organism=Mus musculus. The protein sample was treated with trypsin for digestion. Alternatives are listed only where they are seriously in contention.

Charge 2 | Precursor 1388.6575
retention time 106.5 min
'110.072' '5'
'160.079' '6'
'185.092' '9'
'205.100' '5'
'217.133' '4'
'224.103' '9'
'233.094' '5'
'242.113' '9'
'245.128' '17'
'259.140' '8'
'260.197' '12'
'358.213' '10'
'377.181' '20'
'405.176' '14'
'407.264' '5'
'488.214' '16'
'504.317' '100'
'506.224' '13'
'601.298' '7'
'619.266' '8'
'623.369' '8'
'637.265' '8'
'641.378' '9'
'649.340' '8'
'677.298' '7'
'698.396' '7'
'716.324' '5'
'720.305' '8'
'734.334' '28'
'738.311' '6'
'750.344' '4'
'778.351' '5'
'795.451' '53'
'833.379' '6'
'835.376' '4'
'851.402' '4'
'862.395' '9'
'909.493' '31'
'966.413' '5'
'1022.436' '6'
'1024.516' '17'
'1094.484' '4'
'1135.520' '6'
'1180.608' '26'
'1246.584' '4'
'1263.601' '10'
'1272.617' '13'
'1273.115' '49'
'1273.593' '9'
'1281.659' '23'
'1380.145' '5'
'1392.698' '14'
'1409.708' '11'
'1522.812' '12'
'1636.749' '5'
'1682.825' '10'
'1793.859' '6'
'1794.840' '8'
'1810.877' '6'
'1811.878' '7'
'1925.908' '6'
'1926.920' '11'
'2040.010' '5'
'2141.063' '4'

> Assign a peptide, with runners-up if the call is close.
#1 MTPSGYTLDQC(+57.02)IQTGVDNPGHPFIK, firm

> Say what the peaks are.
mz,ion
504.32,y4
795.45,y7
909.49,y8
1180.61,y11
1281.66,y12
1024.52,y9
245.13,int. PF
1392.70,y13-NH3
405.18,int. PSGY
506.22,int. PSGYT
1272.62,y23²⁺
260.20,y2
1522.81,y14
1409.71,y13
1926.92,y17 13C
358.21,int. PFI
1682.83,y15
1263.60,y23-H2O²⁺
242.11,int. PSG
641.38,y5
185.09,int. PS
224.10,int. PSG-H2O
649.34,int. PGHPFI
637.27,b6
720.31,b7-H2O
1811.88,y16 13C
698.40,y6
1793.86,y16-NH3
1925.91,y17
1810.88,y16
738.31,b7
833.38,b8-H2O
205.10,a2
407.26,y3
1380.15,precursor-NH3²⁺
233.09,b2
110.07,immonium H
966.41,b9
1094.48,b10
217.13,int. PF-CO
851.40,b8

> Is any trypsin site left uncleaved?
No missed sites.